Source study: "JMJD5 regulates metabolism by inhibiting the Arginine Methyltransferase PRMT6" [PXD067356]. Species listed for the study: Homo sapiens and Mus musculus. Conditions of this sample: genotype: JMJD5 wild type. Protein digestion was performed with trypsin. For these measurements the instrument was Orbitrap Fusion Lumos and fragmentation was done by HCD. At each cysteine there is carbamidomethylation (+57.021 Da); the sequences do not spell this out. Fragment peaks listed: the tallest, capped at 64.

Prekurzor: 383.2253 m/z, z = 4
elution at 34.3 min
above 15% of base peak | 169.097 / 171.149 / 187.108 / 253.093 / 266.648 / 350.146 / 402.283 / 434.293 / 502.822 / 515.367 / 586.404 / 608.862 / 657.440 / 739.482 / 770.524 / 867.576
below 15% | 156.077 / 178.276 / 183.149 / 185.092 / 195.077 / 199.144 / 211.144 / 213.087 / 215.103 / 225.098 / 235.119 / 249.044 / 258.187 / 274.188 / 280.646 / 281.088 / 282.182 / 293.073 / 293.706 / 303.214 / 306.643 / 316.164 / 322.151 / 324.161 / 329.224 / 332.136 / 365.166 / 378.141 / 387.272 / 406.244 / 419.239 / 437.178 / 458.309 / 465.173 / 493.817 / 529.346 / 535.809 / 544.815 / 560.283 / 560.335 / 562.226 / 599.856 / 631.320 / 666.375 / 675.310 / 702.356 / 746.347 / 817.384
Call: VVDPDHPLAALVRK, 99%
PTMs: none
Formula: C69H116N20O19
Calculated mass: 1528.8726 Da
Intensity explained: 72%
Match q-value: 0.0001
Precursor neutral mass: 1528.872 Da
Annotated peaks: 303.21 (y2), 402.28 (y3), 515.37 (y4), 258.19 (y4²⁺), 586.40 (y5), 293.71 (y5²⁺), 657.44 (y6), 329.22 (y6²⁺), 770.52 (y7), 867.58 (y8), 434.29 (y8²⁺), 502.82 (y9²⁺), 560.34 (y10²⁺), 608.86 (y11²⁺), 406.24 (y11³⁺), 666.38 (y12²⁺), 199.14 (b2), 599.86 (y11-H2O²⁺), 171.15 (a2), 183.15 (PL-CO internal), 185.09 (DP-CO internal), 187.11 (VD-CO internal), 211.14 (PL internal), 213.09 (DP internal), 215.10 (VD internal), 225.10 (DH-CO internal), 235.12 (HP internal), 253.09 (DH internal), 282.18 (PLA internal), 350.15 (PDH internal), 419.24 (HPLA internal), 465.17 (DPDH internal), 560.28 (PDHPL internal), 631.32 (PDHPLA internal)